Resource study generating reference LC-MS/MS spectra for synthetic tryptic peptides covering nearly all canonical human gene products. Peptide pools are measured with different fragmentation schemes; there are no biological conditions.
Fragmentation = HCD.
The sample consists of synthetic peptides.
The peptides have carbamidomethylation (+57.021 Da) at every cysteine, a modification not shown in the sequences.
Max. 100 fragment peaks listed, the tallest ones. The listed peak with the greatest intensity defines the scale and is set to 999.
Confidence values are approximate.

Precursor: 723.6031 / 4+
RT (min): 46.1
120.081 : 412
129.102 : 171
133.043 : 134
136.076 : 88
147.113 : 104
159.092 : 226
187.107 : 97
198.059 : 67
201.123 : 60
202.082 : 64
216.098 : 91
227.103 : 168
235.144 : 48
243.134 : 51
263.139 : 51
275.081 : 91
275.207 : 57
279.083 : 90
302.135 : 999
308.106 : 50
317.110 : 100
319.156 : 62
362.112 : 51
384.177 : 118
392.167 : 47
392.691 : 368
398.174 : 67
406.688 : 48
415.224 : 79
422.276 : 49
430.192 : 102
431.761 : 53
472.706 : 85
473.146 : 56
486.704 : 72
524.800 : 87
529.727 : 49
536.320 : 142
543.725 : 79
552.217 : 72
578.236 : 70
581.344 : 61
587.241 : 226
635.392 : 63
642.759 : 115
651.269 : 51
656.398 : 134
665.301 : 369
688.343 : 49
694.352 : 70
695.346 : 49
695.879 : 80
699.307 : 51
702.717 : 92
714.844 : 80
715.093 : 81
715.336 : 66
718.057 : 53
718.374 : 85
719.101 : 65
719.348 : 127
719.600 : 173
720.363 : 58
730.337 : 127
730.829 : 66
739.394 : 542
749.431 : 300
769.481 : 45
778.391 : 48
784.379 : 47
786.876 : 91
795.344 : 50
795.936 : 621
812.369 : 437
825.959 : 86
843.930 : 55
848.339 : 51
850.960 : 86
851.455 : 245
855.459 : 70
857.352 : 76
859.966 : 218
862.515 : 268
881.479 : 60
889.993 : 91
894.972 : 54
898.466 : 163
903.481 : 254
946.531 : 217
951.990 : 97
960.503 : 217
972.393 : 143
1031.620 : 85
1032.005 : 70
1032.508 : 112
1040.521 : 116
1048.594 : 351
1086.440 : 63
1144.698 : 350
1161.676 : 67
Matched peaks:
y1+	147.11
y2+	275.21
y3+	422.28
y4+	536.32
y5+	635.39
y6+	749.43
y7+	862.52
y7++	431.76
y8+	1048.59
y8++	524.80
y9+	1161.68
y9++	581.34
y11++	695.88
y12++	739.39
y13++	795.94
y14++	859.97
y15++	903.48
y16++	960.50
y17++	1040.52
b5+	552.22
b6+	665.30
b7+	812.37
b7++	406.69
b8+	972.39
b8++	486.70
b9+	1086.44
b9++	543.73
b10++	587.24
b11++	651.27
y1-H2O+	129.10
y14-H2O++	850.96
y14-NH3++	851.46
y15-NH3++	894.97
y16-NH3++	951.99
y17-NH3++	1032.01
b7-NH3+	795.34
b7-NH3++	398.17
b10-H2O++	578.24
b11-NH3++	642.76
b15-NH3++	857.35
a7+	784.38
p-H2O++++	719.10
p-NH3++++	719.35
internal LS	201.12
internal NS	202.08
internal SQ	216.10
internal CN	275.08
internal FC	308.11
internal SND	317.11
internal CNS	362.11
internal LSND	430.19
Imm-F	120.08
Imm-C(cam)	133.04
Imm-W	159.09
p-NH3++++ 13C	719.60
y17-NH3++ 13C	1032.51
Match: GQDHNLFCNSQLSNDIWLNVNFKK [near certain]
Molecular formula: C127H191N37O39S | Monoisotopic mass: 2890.3821 Da | Matched intensity: 62% | Cleavages seen: 18 of 23 | Precursor neutral mass: 2890.383 Da | Order not shown by the fragments: G1-N5, N14-D15